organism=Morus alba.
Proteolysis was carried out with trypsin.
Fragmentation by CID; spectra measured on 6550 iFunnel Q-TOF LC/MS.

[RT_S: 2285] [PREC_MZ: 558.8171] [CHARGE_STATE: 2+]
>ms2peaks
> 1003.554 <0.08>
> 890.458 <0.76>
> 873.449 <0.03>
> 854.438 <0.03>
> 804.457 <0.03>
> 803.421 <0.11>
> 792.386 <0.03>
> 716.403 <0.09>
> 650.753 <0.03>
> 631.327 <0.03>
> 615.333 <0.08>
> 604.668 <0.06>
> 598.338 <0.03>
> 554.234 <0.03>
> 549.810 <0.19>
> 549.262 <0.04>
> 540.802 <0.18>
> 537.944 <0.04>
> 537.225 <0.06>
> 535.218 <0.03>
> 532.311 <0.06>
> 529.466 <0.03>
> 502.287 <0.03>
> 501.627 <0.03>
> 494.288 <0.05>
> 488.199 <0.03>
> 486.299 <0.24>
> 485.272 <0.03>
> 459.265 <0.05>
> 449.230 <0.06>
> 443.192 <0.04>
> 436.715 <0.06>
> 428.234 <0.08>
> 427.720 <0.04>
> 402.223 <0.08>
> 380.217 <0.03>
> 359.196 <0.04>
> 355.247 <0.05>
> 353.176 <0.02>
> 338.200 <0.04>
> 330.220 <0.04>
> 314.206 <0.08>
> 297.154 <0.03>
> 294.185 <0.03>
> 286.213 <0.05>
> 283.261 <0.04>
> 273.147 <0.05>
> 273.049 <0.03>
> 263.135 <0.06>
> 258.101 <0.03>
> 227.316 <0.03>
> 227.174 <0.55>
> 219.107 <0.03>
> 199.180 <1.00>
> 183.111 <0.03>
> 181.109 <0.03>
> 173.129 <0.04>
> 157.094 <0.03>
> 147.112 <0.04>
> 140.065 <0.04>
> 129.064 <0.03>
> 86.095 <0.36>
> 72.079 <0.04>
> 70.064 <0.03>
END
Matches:
1. LLSSTEPTLR (confidence 0.99)
Modified residues: none; Chemical formula: C48H85N13O17; Mass error: +0.9 ppm; Intensity explained: 64%; Cleavages seen: 6 of 9; Source protein: Fumarylacetoacetase (L484_013629, W9QM42); Precursor neutral mass: 1115.620 Da
Peak assignments:
- 70.064: imm(P)
- 86.095: imm(L/I)
- 199.180: a(2)
- 227.174: b(2)
- 286.213: a(3)
- 314.206: b(3)
- 402.223: y(7)++
- 486.299: y(4)
- 502.287: b(5)
- 549.810: precursor-H2O++
- 631.327: b(6)
- 716.403: y(6)
- 803.421: y(7)
- 890.458: y(8)
- 1003.554: y(9)